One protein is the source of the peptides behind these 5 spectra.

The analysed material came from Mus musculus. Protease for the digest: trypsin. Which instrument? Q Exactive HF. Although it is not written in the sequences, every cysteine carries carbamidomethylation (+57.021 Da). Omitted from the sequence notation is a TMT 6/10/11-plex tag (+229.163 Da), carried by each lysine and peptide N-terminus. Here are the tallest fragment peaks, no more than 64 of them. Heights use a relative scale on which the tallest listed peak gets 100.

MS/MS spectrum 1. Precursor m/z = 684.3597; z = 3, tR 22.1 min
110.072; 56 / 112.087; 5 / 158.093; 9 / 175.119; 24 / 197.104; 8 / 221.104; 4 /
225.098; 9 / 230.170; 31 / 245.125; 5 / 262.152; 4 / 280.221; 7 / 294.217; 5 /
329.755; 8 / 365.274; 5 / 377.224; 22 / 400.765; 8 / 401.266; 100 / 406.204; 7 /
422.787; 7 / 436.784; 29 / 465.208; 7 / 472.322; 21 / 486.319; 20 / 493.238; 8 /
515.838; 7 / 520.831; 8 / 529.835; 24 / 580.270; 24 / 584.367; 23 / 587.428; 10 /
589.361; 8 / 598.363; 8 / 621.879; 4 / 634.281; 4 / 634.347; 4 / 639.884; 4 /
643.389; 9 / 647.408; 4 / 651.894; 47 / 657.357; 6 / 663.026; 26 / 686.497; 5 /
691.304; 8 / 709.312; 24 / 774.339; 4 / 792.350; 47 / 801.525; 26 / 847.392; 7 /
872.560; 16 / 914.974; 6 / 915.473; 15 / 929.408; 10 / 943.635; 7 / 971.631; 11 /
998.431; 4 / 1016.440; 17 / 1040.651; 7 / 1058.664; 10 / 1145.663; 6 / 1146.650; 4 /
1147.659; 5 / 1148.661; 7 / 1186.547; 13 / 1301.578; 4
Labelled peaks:
- 110.072: immonium H
- 112.087: immonium R-NH3
- 158.093: y1-NH3
- 175.119: y1
- 197.104: internal SH-CO
- 225.098: internal SH
- 230.170: whole tag
- 245.125: y2-NH3
- 262.152: y2
- 294.217: b1++
- 401.266: b3++
- 406.204: y4
- 436.784: b4++
- 486.319: b5++
- 493.238: y5
- 520.831: b6-H2O++
- 529.835: b6++
- 580.270: y6
- 587.428: b1
- 589.361: b7-H2O++
- 598.363: b7++
- 663.026: precursor-CH4SO+++
- 686.497: b2
- 691.304: y7-H2O
- 709.312: y7
- 792.350: y8-CH4SO
- 801.525: b3
- 872.560: b4
- 929.408: y9-CH4SO
- 943.635: a5
- 971.631: b5
- 1016.440: y10-CH4SO
- 1040.651: b6-H2O
- 1058.664: b6
- 1186.547: y12-CH4SO
- 1301.578: y13-CH4SO
ID: KVDAVSHM[+15.9949]ESSGSSR (99%)

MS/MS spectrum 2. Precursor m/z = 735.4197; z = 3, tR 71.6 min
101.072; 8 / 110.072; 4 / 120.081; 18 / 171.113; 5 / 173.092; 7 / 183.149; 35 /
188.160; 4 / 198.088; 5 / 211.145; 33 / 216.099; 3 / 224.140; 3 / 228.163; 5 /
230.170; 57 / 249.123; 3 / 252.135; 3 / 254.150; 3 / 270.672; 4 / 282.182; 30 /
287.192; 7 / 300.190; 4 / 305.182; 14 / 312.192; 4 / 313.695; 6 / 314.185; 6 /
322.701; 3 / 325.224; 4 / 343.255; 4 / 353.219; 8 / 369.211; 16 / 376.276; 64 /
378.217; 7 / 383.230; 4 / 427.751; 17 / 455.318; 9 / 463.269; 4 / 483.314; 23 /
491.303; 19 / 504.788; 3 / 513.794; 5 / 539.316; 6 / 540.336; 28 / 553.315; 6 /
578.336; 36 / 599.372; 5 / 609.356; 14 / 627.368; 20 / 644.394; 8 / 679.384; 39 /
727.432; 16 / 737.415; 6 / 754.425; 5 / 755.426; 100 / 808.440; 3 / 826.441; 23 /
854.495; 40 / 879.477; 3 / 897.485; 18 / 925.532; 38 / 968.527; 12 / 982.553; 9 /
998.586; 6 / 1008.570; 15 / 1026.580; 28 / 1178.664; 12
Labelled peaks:
- 101.072: immonium Q
- 120.081: immonium F
- 171.113: internal VA
- 173.092: internal AT
- 183.149: internal PL-CO
- 198.088: internal SQ-H2O
- 211.145: internal PL
- 216.099: internal SQ
- 230.170: whole tag
- 249.123: internal FT
- 254.150: internal PVG
- 282.182: internal PLA
- 287.192: b1
- 312.192: internal TPL
- 353.219: internal PLAA
- 369.211: internal VATP
- 376.276: y1
- 383.230: internal ATPL
- 455.318: a3
- 483.314: b3
- 491.303: y2
- 540.336: b4
- 578.336: y3
- 599.372: a5
- 609.356: b5-H2O
- 627.368: b5
- 679.384: y4
- 727.432: a6
- 737.415: b6-H2O
- 755.426: b6
- 808.440: y5-H2O
- 854.495: b7
- 879.477: y6-H2O
- 897.485: y6
- 925.532: b8
- 968.527: y7
- 998.586: a9
- 1008.570: b9-H2O
- 1026.580: b9
- 1178.664: y9
ID: GPVGSQVATPLAAFTSDK (99%)

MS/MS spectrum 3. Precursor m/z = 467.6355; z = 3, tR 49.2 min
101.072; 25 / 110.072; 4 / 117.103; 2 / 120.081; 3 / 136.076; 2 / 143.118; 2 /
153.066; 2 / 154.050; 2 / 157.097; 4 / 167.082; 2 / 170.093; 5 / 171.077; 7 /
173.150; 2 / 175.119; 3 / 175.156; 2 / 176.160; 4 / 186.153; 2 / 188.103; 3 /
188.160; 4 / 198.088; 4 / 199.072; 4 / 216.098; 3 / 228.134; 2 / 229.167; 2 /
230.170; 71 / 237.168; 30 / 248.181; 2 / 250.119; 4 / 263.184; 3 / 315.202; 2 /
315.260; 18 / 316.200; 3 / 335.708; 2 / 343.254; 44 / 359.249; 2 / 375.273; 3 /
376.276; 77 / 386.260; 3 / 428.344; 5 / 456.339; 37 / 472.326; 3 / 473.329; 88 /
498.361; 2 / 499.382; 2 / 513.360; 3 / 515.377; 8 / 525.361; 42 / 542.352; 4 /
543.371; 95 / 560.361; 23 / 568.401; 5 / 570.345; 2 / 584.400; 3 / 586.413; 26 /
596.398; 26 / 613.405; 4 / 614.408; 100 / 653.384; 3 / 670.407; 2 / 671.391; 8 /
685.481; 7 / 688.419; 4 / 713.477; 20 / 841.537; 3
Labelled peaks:
- 101.072: immonium Q
- 188.103: internal QS-CO
- 198.088: internal QS-H2O
- 216.098: internal QS
- 228.134: internal VQ
- 230.170: whole tag
- 237.168: y2++
- 315.260: a1
- 335.708: y4-H2O++
- 343.254: b1
- 359.249: y1-NH3
- 376.276: y1
- 428.344: a2
- 456.339: b2
- 473.329: y2
- 515.377: a3
- 525.361: b3-H2O
- 542.352: y3-H2O
- 543.371: b3
- 560.361: y3
- 586.413: a4
- 596.398: b4-H2O
- 614.408: b4
- 670.407: y4-H2O
- 671.391: y4-NH3
- 685.481: a5
- 688.419: y4
- 713.477: b5
- 841.537: b6
ID: LISAVQSPK (99%)

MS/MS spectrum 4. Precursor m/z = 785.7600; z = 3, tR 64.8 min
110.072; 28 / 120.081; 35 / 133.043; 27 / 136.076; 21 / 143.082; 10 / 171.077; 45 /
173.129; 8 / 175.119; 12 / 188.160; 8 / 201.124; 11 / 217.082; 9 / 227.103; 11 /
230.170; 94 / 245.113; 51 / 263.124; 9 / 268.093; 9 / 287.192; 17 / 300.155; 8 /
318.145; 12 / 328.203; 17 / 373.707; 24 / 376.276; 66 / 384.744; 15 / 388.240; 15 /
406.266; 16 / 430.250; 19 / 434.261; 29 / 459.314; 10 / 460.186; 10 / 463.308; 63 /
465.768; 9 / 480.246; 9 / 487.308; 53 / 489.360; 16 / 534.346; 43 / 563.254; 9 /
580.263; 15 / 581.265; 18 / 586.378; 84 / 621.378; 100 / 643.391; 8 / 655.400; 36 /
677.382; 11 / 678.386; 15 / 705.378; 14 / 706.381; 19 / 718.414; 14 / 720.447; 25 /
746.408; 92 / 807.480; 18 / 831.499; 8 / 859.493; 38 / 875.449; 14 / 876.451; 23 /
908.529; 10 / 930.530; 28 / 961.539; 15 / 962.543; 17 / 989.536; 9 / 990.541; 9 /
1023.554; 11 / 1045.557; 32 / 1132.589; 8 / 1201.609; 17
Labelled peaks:
- 133.043: immonium C(cam)
- 173.129: internal TV-CO
- 201.124: internal TV
- 217.082: internal DT
- 230.170: whole tag
- 287.192: b1
- 300.155: internal LAD
- 376.276: y1
- 388.240: b2
- 459.314: a3
- 460.186: internal CLAD
- 463.308: y2
- 487.308: b3
- 534.346: y3
- 586.378: b4
- 621.378: y4
- 718.414: a5
- 720.447: y5
- 746.408: b5
- 807.480: y6
- 831.499: a6
- 859.493: b6
- 908.529: y7
- 930.530: b7
- 1023.554: y8
- 1045.557: b8
- 1132.589: b9
- 1201.609: b10-H2O
ID: GTVVCLADSSLDTSVSASK (99%)

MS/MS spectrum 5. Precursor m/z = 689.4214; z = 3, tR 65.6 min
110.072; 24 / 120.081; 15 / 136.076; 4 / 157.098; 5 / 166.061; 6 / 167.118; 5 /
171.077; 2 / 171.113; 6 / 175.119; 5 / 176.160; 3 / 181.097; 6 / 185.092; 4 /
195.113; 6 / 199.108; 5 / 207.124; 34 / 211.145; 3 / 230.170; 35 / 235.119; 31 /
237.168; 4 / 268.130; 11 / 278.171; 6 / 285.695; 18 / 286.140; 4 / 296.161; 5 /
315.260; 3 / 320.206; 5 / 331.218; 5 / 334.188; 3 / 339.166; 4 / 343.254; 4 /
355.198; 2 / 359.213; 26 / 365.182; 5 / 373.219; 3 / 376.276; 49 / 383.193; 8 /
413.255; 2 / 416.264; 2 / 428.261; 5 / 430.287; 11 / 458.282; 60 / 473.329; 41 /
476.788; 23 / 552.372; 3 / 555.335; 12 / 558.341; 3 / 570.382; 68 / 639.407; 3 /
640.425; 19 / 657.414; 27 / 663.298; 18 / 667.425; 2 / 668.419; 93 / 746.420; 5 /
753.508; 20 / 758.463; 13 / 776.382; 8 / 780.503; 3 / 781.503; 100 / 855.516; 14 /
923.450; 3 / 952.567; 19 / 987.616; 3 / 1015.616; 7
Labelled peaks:
- 110.072: immonium H
- 157.098: internal SP-CO
- 167.118: internal PP-CO
- 171.113: internal PT-CO
- 181.097: internal PT-H2O
- 185.092: internal SP
- 195.113: internal PP
- 199.108: internal PT
- 207.124: internal PH-CO
- 211.145: internal PL
- 230.170: whole tag
- 235.119: internal PH
- 237.168: y2++
- 268.130: internal PTS-H2O
- 285.695: y3++
- 286.140: internal PTS
- 296.161: internal PPT
- 320.206: y4-H2O++
- 331.218: a1
- 334.188: internal PHV
- 359.213: b1
- 376.276: y1
- 383.193: internal PPTS
- 428.261: y6++
- 430.287: a2
- 458.282: b2
- 473.329: y2
- 476.788: y7++
- 552.372: y3-H2O
- 555.335: b3
- 558.341: internal PLLPH
- 570.382: y3
- 639.407: y4-H2O
- 640.425: a4
- 657.414: y4
- 668.419: b4
- 753.508: a5
- 758.463: y5
- 781.503: b5
- 855.516: y6
- 952.567: y7
- 987.616: a7
- 1015.616: b7
ID: EVPLLPHVPPTSPPK (99%)

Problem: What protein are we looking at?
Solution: Nascent polypeptide-associated complex subunit alpha, muscle-specific form (Naca, P70670).